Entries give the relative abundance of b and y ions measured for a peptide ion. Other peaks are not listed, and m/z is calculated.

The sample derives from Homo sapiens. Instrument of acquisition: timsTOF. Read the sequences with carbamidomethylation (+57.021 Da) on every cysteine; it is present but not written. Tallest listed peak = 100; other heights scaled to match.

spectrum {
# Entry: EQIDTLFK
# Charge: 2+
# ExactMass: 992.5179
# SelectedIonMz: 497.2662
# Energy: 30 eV
idx  Mass  Height  assignment
1  294.181  71  y2
2  407.265  33  y3
3  508.313  65  y4
4  623.340  100  y5
5  700.351  31  b6
6  736.424  72  y6
7  847.420  45  b7
8  864.483  38  y7
}

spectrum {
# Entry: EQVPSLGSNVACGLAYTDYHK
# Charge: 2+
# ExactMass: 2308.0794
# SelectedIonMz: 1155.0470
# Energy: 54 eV
idx  Mass  Height  assignment
1  447.235  100  y3
2  541.262  96  b5
3  562.262  18  y4
4  654.346  80  b6
5  663.310  61  y5
6  897.410  96  y7
7  1010.494  43  y8
8  1011.511  45  b10
9  1067.516  34  y9
10  1298.583  100  y11
}

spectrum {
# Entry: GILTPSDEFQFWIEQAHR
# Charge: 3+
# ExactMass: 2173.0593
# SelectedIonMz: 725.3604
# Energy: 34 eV
idx  Mass  Height  assignment
1  284.197  100  b3
2  385.245  32  b4
3  511.274  71  y4
4  640.316  59  y5
5  681.341  16  y10²⁺
6  753.400  24  y6
7  846.892  29  y13²⁺
8  895.418  55  y14²⁺
9  939.480  16  y7
10  945.942  46  y15²⁺
11  1002.484  57  y16²⁺
12  1086.548  6  y8
13  1214.607  35  y9
14  1361.675  55  y10
}